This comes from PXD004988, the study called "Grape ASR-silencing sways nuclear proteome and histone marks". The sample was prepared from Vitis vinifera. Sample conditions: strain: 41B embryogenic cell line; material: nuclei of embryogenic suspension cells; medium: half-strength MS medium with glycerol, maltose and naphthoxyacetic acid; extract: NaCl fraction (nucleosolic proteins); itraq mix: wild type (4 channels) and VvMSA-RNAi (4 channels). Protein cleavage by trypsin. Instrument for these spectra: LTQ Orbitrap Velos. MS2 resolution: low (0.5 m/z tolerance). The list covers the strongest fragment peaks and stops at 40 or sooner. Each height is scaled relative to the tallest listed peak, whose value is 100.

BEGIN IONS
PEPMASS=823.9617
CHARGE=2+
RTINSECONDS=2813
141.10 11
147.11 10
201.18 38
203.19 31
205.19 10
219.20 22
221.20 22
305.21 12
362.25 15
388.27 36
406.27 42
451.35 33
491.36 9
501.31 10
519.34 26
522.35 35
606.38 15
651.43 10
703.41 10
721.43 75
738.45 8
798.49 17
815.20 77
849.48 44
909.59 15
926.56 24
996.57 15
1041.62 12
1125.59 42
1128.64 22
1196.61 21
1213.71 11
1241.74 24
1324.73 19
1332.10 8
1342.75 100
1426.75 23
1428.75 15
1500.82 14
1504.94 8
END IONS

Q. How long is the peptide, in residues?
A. It contains 9 residues.

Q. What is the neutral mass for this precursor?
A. Evaluating 2 × (m/z − 1.00728) gives 1645.909 Da.

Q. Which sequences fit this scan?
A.
#1 (+304.21)-TLSDQFEAK(+304.21), probability 0.99

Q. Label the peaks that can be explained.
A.
- b1, 406.27
- y1, 451.35
- a2, 491.36
- b2-18, 501.31
- b2, 519.34
- y2, 522.35
- b3, 606.38
- y3, 651.43
- b4-18, 703.41
- b4, 721.43
- y4, 798.49
- prec-18(2+), 815.20
- b5, 849.48
- y5-17, 909.59
- y5, 926.56
- b6, 996.57
- y6, 1041.62
- b7, 1125.59
- y7, 1128.64
- b8, 1196.61
- y8, 1241.74

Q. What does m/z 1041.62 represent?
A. The ion y6 gives the peak at m/z 1041.62; it corresponds to the last 6 residues (DQFEAK), charge 1+.

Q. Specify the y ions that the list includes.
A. y1, y2, y3, y4, y5, y6, y7 and y8.

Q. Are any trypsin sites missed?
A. No missed sites.

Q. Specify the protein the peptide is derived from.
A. Ribosomal protein L19 (RPL19B_5, A0A438FY41), residues 154 to 162 (shared; other genes: 4).